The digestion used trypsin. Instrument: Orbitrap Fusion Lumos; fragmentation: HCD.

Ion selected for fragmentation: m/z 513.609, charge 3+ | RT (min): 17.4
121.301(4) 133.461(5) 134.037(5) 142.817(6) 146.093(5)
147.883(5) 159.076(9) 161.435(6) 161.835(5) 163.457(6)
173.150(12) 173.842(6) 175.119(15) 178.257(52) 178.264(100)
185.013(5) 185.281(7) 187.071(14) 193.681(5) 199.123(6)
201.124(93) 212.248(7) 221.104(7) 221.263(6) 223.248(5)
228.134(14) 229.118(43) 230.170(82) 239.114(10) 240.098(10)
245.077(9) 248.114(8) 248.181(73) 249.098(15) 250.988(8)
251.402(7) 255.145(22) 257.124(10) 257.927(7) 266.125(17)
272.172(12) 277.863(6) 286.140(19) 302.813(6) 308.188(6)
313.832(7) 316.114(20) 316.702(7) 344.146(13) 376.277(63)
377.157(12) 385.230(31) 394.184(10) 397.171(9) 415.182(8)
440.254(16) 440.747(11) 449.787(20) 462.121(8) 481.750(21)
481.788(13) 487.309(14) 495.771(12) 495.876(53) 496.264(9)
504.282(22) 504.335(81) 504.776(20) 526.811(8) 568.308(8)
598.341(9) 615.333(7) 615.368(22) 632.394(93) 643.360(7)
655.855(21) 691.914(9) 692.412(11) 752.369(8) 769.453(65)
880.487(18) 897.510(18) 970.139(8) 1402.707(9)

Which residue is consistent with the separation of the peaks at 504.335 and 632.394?
The residue mass of glutamine (Q) is 128.059, which matches the gap of 128.059.

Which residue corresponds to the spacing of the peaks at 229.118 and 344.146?
Observed difference: 115.028. Matching residue: aspartate (D). Residue mass: 115.027.

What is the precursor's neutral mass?
The m/z less the proton mass (1.00728), all multiplied by 3, is 1537.805 Da.

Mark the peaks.
ion	m/z
DA-CO internal	159.076
DA internal	187.071
a2+	201.124
VQ internal	228.134
b2+	229.118
whole tag	230.170
ED internal	245.077
QQ internal	257.124
QH internal	266.125
DAV internal	286.140
y3-NH3++	308.188
EDA internal	316.114
y3++	316.702
b3+	344.146
y1+	376.277
y4++	385.230
QQH internal	394.184
b4-H2O+	397.171
b4+	415.182
y5-NH3++	440.747
y2-NH3+	487.309
y2+	504.335
y6-NH3++	504.776
y8++	598.341
y3-NH3+	615.368
y3+	632.394
y9++	655.855
y4+	769.453
y5-NH3+	880.487
y5+	897.510

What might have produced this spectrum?
VEDAVQQHQQK(tmt) [very strong, 99%]

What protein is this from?
ATPase family AAA domain-containing protein 3A (H671_2g6122, A0A061IE58), residues 567 to 577; number of other genes with the same peptide: 1.

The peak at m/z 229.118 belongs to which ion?
m/z 229.118, ion b2+, the first 2 residues (VE), charge 1+.

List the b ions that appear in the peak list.
b2, b3 and b4.